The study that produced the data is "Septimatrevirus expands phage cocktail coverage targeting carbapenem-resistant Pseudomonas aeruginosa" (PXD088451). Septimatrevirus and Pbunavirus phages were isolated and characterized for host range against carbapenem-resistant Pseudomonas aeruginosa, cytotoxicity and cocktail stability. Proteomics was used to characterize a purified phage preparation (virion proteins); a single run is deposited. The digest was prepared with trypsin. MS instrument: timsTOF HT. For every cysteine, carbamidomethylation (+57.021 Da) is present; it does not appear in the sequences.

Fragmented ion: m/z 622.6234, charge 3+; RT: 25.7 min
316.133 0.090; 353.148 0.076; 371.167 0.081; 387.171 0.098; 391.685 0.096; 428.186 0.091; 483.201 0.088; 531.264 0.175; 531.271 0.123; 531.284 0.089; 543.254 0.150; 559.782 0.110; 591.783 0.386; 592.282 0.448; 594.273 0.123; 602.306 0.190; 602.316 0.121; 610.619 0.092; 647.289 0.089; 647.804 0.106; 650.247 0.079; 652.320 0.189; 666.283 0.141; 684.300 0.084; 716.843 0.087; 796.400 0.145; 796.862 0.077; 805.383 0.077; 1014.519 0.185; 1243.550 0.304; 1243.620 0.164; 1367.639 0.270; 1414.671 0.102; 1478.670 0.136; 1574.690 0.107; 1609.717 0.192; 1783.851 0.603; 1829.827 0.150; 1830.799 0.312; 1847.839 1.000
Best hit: QQNQGQPAM(ox)AGHAPMQR 99%
Modifications: oxidation on M9
Molecular formula: C74H120N28O25S2
Intensity explained: 40%
Order taken from the database: G5-Q6, A8-A10, G11-H12, P14-R17
Peak annotations: 316.133: internal-PAM(ox), 371.167: b3, 387.171: internal-PAM(ox)A, 531.271: y4, 543.254: y10²⁺, 559.782: y11-CH4SO²⁺, 591.783: y11²⁺, 592.282: y11²⁺ isotope, 602.306: y5, 647.289: y12-NH3²⁺, 666.283: b6-H2O, 684.300: b6, 796.400: y7, 796.862: y15-NH3²⁺, 805.383: y15²⁺, 1367.639: y13, 1478.670: y14-NH3, 1609.717: y15